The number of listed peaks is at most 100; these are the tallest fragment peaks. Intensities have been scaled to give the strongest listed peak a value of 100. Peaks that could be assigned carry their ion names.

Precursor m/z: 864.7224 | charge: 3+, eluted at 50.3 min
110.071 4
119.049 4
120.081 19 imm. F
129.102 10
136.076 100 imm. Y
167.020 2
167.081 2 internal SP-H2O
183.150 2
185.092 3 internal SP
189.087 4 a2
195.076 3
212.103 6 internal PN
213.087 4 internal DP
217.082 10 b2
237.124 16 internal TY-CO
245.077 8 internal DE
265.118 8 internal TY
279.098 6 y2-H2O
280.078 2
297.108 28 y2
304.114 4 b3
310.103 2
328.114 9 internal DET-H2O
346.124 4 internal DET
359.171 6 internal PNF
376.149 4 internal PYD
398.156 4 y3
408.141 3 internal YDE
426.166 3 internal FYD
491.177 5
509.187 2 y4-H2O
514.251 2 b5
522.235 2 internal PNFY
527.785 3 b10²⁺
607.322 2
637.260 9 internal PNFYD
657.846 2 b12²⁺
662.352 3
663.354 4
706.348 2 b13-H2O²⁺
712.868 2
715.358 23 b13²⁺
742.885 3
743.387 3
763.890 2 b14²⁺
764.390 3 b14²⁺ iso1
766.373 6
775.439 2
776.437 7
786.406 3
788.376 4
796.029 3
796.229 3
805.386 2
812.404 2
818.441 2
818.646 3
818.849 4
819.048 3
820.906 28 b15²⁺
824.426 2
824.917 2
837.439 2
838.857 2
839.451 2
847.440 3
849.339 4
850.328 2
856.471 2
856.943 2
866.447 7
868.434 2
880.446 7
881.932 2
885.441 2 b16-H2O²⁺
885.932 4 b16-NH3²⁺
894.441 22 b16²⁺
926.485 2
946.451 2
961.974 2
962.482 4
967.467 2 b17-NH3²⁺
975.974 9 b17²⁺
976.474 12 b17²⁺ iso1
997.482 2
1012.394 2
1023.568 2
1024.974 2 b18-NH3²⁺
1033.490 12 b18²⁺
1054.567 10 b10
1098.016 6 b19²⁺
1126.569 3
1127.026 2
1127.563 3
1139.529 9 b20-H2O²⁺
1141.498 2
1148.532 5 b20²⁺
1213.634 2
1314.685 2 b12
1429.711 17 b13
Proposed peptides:
#1 SESPIKGRAQPYDPNFYDETYD	99%
Chemical formula: C115H162N28O41
Precursor error: +0.1 ppm
Intensity explained: 73%
Cleavages seen: 13 of 21
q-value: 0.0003
Protein's organism: Homo sapiens
Observed mass: 2591.145 Da

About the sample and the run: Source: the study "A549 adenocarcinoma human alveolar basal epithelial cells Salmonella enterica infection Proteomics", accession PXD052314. Species listed for the study: Escherichia coli and Homo sapiens. The sample: strain: A549; material: cells. The peptides under study were measured in the absence of a protease digestion step. MS instrument: Orbitrap Exploris 480 | fragmentation: HCD.